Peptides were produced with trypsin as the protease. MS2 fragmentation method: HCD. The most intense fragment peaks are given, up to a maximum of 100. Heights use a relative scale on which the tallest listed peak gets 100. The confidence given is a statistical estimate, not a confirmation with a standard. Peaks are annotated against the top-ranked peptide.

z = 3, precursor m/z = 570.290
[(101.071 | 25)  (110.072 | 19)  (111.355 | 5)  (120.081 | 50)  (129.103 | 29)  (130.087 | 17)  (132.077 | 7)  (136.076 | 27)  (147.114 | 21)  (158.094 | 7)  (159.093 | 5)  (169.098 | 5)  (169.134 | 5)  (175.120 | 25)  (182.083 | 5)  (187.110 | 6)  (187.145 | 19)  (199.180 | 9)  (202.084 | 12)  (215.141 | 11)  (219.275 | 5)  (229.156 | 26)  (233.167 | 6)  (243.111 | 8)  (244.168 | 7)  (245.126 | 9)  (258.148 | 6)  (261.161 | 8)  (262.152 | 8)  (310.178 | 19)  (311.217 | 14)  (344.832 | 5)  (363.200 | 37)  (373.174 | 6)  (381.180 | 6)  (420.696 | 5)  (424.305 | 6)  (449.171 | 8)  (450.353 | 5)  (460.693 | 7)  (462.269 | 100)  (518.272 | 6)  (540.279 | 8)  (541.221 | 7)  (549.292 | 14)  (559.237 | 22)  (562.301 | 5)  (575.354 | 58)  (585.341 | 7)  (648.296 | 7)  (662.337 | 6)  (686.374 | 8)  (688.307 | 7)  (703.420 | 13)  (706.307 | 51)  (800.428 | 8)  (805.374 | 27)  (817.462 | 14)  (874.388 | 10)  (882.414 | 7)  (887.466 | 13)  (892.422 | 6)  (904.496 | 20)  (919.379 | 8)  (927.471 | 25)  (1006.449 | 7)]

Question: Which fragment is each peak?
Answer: 175.12 y1 +R, 262.15 y2 +S, 363.20 y3 +T, 462.27 y4 +V, 575.35 y5 +I, 703.42 y6 +Q, 817.46 y7 +N, 904.50 y8 +S, 258.15 b2 +KE, 373.17 b3 +D, 559.24 b5 +AD, 706.31 b6 +F, 805.37 b7 +V, 892.42 b8 +S, 1006.45 b9 +N, 158.09 y1-NH3, 245.13 y2-NH3, 686.37 y6-NH3, 800.43 y7-NH3, 887.47 y8-NH3, 541.22 b5-H2O, 688.31 b6-H2O, 874.39 b8-H2O, 169.10 internal VS-H2O, 187.11 internal VS, 202.08 internal SN, 243.11 internal NQ, 449.17 internal DADF, 101.07 Q immonium, 120.08 F immonium

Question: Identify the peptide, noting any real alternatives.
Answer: KEDADFVSNQIVTSR
Confidence: 0.99

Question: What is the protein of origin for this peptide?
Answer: Required for respiratory growth protein 9, mitochondrial (RRG9, P40156), residues 151 to 165.